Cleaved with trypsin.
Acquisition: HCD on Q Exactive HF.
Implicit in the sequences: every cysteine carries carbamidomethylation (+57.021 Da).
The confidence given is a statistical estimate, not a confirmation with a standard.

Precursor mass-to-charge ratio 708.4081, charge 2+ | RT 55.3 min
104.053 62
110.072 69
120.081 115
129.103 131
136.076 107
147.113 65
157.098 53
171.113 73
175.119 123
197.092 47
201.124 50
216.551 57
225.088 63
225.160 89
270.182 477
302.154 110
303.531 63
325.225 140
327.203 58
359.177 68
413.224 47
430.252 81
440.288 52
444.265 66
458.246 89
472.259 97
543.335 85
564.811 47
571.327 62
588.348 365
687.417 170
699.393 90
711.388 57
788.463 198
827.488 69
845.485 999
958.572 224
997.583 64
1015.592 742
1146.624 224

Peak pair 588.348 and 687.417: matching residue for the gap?
The residue mass of valine (V) is 99.068, which matches the gap of 99.069.

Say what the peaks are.
175.119,y1 +R
588.348,y6
687.417,y7 +V
788.463,y8 +T
845.485,y9 +G
958.572,y10 +L
1015.592,y11 +G
1146.624,y12 +M
157.098,b2 +VG
270.182,b3 +L
458.246,b5 +MG
571.327,b6 +L
997.583,y11-H2O
564.811,y12-H2O^2
711.388,b8-H2O
129.103,a2
430.252,a5
543.335,a6
171.113,internal-GL
201.124,internal-TV
302.154,internal-GLM
359.177,internal-GLMG
104.053,imm M

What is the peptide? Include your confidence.
VGLMGLGTVGTGVVR, high, 99%